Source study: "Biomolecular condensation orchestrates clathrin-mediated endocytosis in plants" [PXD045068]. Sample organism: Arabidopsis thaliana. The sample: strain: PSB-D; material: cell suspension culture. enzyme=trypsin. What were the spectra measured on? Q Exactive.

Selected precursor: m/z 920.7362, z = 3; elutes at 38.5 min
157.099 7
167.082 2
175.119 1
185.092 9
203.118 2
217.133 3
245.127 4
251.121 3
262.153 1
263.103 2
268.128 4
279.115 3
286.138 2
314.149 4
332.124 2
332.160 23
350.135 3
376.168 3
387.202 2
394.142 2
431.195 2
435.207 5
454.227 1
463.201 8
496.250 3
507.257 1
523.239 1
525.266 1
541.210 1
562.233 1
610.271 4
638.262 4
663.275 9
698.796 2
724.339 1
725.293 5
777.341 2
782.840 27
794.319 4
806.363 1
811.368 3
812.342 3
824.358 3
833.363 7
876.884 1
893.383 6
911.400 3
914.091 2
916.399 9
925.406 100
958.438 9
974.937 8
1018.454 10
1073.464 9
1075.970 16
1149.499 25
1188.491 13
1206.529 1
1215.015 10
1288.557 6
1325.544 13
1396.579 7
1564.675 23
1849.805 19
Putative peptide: SPFMFDSVPSTPAAHDDFSNNSFSR (firm)
PTMs: none; Calculated monoisotopic mass: 2759.1922 Da; Precursor error: -2.0 ppm; Bonds covered: 21 of 24; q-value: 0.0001; Neutral mass: 2759.187 Da
Labelled peaks: 157.099 a(2), 167.082 b(2)-H2O, 175.119 y(1), 185.092 b(2), 245.127 y(2)-NH3, 251.121 int. FM-CO, 262.153 y(2), 263.103 int. FD, 268.128 int. PST-H2O, 279.115 int. FM, 286.138 int. PST, 314.149 b(3)-H2O, 332.124 int. FDS-H2O, 332.160 b(3), 350.135 int. FDS, 376.168 int. PFM, 394.142 int. MFD, 435.207 a(4), 454.227 int. PSTPA, 463.201 b(4), 496.250 y(4), 523.239 int. PFMF, 525.266 int. PSTPAA, 541.210 int. FMFD, 610.271 b(5), 638.262 int. PFMFD, 663.275 y(11)^2+, 698.796 y(12)^2+, 724.339 y(6), 725.293 b(6), 782.840 y(14)^2+, 794.319 b(7)-H2O, 811.368 y(7), 824.358 y(15)-H2O^2+, 833.363 y(15)^2+, 876.884 y(16)^2+, 893.383 b(8)-H2O, 911.400 b(8), 916.399 y(17)-H2O^2+, 925.406 y(17)^2+, 958.438 y(8), 974.937 y(18)^2+, 1018.454 y(19)^2+, 1073.464 y(9), 1075.970 b(20)^2+, 1149.499 y(21)^2+, 1188.491 y(10), 1206.529 y(22)-NH3^2+, 1215.015 y(22)^2+, 1288.557 y(23)^2+, 1325.544 y(11), 1396.579 y(12), 1564.675 y(14), 1849.805 y(17)